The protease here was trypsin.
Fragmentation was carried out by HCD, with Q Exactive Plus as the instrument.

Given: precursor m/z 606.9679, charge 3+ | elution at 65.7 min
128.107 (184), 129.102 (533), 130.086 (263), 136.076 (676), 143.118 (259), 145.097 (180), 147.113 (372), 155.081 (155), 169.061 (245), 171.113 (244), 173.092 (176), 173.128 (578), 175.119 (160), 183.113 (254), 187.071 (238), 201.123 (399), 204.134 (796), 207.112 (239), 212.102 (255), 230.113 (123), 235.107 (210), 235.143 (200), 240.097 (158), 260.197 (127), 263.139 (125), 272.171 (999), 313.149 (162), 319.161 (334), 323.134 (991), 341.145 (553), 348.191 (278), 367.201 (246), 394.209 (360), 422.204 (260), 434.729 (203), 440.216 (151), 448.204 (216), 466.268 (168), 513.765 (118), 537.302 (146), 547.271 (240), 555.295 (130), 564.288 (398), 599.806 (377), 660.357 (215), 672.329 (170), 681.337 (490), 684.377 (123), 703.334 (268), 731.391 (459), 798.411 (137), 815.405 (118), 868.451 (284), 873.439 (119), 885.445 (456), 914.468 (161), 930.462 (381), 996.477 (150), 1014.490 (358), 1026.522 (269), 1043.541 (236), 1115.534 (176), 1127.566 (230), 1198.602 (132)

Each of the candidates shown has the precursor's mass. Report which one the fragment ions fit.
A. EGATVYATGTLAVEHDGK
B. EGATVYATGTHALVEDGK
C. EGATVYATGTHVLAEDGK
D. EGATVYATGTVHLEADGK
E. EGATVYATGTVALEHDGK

B
Matched b and y fragment ions: 13 for A, 17 for B, 15 for C, 13 for D and 13 for E.

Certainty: 99%
Fragment assignments: 204.134: y2, 136.076: imm(Y), 173.128: int(TV-28), 341.145: b4-18, 129.102: y1-18, 681.337: y13^2, 731.391: y7, 201.123: int(TV), 564.288: y11^2, 599.806: y12^2, 147.113: y1, 319.161: y3, 868.451: y8, 1026.522: y10, 130.086: y1-17, 183.113: int(TV-18), 169.061: b2-18, 547.271: y5, 207.112: int(YA-28), 187.071: b2, 1127.566: y11, 448.204: y4, 660.357: y6, 235.107: int(YA), 434.729: y8^2, 235.143: int(VY-28), 145.097: int(AT-28), 173.092: int(AT), 672.329: y13-18^2, 240.097: b3-18, 155.081: int(AT-18), 440.216: b5-18, 1198.602: y12, 263.139: int(VY), 230.113: a3, 513.765: y10^2